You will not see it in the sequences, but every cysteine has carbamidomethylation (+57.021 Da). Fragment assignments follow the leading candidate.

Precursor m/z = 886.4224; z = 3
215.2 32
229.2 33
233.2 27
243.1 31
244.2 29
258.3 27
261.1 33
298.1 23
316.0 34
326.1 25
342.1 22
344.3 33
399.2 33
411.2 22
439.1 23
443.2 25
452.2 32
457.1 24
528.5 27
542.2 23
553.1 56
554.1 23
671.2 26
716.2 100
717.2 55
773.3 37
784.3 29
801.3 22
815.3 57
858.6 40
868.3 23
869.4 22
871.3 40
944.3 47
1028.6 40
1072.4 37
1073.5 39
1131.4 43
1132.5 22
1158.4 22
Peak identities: 452.2 (y3) | 553.1 (y4) | 716.2 (y5) | 815.3 (y6) | 944.3 (y7) | 1072.4 (y8) | 243.1 (b2) | 344.3 (b3) | 457.1 (b4) | 784.3 (b7) | 326.1 (b3-H2O) | 439.1 (b4-H2O) | 215.2 (a2) | 316.0 (a3) | 542.2 (a5) | 554.1 (y4 iso1) | 717.2 (y5 iso1)
Rank 1: LETLIDVLEDDDDVQEVYTNYR (good, 90%)
PTMs: none; Precursor mass error: +2.3 ppm; Backbone bonds with an ion: 10 of 21; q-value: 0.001; Protein match: Probable transcriptional regulatory protein YrbC (yrbC, P94447); Protein positions: 218-239; Organism: Bacillus subtilis; Residues the ladder does not order: L1-E2, I5-V7, L8-V14, N20-R22

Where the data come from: This one is from Bacillus subtilis subsp. subtilis NCIB 3610 = ATCC 6051 = DSM 10. Recorded for this sample: strain: NCIB 3610; material: pellicle biofilm cells; time: 28 h. The protease used was trypsin. Method used for fragmentation: HCD. Expect fragment mass errors of up to 0.5 m/z.